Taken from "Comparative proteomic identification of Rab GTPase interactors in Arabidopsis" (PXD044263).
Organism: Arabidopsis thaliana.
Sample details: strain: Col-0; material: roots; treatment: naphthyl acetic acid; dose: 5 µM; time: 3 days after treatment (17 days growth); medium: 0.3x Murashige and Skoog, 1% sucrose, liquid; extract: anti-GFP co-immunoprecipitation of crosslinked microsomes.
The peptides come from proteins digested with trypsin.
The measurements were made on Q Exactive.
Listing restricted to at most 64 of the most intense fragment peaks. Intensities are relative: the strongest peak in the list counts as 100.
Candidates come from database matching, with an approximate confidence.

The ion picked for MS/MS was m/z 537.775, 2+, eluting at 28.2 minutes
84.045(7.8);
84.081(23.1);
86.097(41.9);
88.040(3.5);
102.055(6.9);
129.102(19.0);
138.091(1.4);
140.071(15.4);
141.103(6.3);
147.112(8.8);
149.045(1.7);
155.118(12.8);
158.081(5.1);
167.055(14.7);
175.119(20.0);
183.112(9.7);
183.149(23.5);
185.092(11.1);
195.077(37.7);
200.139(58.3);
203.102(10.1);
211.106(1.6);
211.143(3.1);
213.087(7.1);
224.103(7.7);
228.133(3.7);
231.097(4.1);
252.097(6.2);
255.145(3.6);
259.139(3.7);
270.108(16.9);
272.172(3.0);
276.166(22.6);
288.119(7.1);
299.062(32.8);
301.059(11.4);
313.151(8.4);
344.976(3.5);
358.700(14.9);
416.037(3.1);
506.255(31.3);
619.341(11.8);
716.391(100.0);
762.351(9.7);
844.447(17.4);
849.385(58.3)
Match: ETGAPITETR
Posterior probability: 0.99
Mods: none
Formula: C44H75N13O18
Calculated mass: 1073.5353 Da
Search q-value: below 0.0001
Protein match: NADP-dependent malic enzyme 2 (NADP-ME2, Q9LYG3)
Residues: 354-363
Observed mass: 1073.535 Da
Order taken from the database: E1-T2, T7-E8
Peak annotations:
y1	175.119
y2	276.166
y4	506.255
y5	619.341
y6	716.391
y6++	358.700
y8	844.447
b2	231.097
b3	288.119
y2-NH3	259.139
b2-H2O	213.087
b3-H2O	270.108
a1	102.055
a2	203.102
internal PI-CO	183.149
internal PI	211.143
Imm-E-H2O	84.045
Imm-L/I	86.097